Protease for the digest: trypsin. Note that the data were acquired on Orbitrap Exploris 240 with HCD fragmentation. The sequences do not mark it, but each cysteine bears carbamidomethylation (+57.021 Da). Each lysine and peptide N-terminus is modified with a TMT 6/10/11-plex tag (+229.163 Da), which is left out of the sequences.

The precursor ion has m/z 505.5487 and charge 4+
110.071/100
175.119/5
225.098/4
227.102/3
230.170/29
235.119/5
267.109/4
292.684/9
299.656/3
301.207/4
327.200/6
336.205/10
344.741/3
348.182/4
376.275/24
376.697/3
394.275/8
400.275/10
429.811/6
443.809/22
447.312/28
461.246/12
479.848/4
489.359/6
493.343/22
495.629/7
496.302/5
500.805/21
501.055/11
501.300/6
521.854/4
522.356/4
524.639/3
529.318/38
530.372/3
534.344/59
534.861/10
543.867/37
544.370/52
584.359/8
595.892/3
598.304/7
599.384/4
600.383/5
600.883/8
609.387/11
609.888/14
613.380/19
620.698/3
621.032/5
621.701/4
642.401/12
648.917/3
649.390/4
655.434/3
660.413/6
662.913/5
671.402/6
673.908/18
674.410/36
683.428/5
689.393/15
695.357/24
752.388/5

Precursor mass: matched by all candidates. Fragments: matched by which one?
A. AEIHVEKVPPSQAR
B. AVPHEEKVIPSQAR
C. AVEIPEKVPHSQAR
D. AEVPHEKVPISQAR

Choice C (AVEIPEKVPHSQAR). Series b and y, matched ions: 3 for A, 4 for B, 13 for C and 4 for D.

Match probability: 99%
Peaks accounted for: 110.07: H immonium; 529.32: b3; 230.17: tag ion; 695.36: y6; 613.38: b7 2+; 689.39: y10 2+; 461.25: y4; 642.40: b4; 400.28: b2; 584.36: internal PEK; 598.30: y5; 175.12: y1; 662.91: b8 2+; 683.43: internal PEKV; 301.21: b1; 348.18: y6 2+; 299.66: y5 2+